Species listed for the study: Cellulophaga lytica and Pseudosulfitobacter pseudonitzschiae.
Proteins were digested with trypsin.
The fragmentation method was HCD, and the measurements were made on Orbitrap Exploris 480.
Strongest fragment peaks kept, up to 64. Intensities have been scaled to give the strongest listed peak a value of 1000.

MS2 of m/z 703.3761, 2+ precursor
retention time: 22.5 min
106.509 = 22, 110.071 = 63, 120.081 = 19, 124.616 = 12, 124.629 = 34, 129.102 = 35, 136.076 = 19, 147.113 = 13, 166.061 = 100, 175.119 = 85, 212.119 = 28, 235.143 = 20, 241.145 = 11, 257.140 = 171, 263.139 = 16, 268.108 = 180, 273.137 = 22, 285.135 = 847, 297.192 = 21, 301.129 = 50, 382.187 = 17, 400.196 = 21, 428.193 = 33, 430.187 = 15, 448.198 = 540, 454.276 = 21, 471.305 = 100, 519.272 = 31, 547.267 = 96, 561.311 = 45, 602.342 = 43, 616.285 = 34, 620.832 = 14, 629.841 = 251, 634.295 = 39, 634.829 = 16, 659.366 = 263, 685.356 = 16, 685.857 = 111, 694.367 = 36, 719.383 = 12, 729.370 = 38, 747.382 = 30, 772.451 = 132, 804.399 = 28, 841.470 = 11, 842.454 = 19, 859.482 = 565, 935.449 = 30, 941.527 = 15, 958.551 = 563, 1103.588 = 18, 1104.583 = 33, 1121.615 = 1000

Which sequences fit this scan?
* FHYVSLGMPAKR [0.99]

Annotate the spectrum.
175.12 = y1; 471.31 = y4; 602.34 = y5; 659.37 = y6; 772.45 = y7; 859.48 = y8; 958.55 = y9; 1121.62 = y10; 561.31 = y10++; 629.84 = y11++; 285.14 = b2; 448.20 = b3; 547.27 = b4; 634.30 = b5; 747.38 = b6; 804.40 = b7; 935.45 = b8; 454.28 = y4-NH3; 841.47 = y8-H2O; 842.45 = y8-NH3; 941.53 = y9-NH3; 1104.58 = y10-NH3; 620.83 = y11-H2O++; 430.19 = b3-H2O; 616.29 = b5-H2O; 729.37 = b6-H2O; 257.14 = a2; 519.27 = a4; 719.38 = a6; 694.37 = precursor-H2O++; 235.14 = internal YV-CO; 263.14 = internal YV; 273.14 = internal HY-CO; 297.19 = internal PAK; 301.13 = internal HY; 400.20 = internal HYV; 110.07 = imm. H; 120.08 = imm. F; 136.08 = imm. Y

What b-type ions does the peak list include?
b2, b3, b4, b5, b6, b7 and b8.

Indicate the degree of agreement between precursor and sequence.
Since the calculated m/z is 703.3741, the error works out to +2.9 ppm.

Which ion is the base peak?
m/z 1121.615 = y10; the last 10 residues (YVSLGMPAKR), charge 1+.

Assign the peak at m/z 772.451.
You are looking at y7 at m/z 772.451, which corresponds to the last 7 residues (LGMPAKR), charge 1+.